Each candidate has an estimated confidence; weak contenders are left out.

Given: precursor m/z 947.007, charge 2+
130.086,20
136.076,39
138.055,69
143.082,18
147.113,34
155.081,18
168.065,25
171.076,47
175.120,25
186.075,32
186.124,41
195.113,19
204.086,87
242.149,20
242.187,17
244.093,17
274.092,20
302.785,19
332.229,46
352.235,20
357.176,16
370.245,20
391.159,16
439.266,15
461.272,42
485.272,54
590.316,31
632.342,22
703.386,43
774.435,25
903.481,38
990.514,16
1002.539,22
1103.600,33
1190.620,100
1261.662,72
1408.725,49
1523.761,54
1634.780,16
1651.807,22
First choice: KLQDFASTVEALEEGKK (highly likely, 90%)
Formula: C83H137N21O29
Calculated monoisotopic mass: 1891.9891 Da
Protein match: Myosin-11 (MYH11, P35749)
Position in protein: 1379-1395
Precursor neutral mass: 1891.999 Da
Order not fixed by the main ion series: K1-L2, G15-K16
Fragment ions:
147.11 → y1
332.23 → y3
461.27 → y4
590.32 → y5
774.44 → y7
903.48 → y8
1002.54 → y9
1103.60 → y10
1261.66 → y12
1408.73 → y13
1523.76 → y14
1651.81 → y15
242.19 → b2
370.25 → b3
485.27 → b4
632.34 → b5
703.39 → b6
990.51 → b9
1190.62 → b11
130.09 → y1-NH3
1634.78 → y15-NH3
352.24 → b3-H2O
186.12 → int(GK)
242.15 → int(LQ)
244.09 → int(QD)
357.18 → int(LQD)
391.16 → int(QDF)

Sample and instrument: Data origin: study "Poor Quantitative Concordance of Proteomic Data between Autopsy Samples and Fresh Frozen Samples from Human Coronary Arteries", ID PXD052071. Sample origin: Homo sapiens. Experimental condition: material: left anterior descending coronary artery, distal segment. The digestion used trypsin. The instrument in this experiment was Q Exactive HF; ions were fragmented by HCD.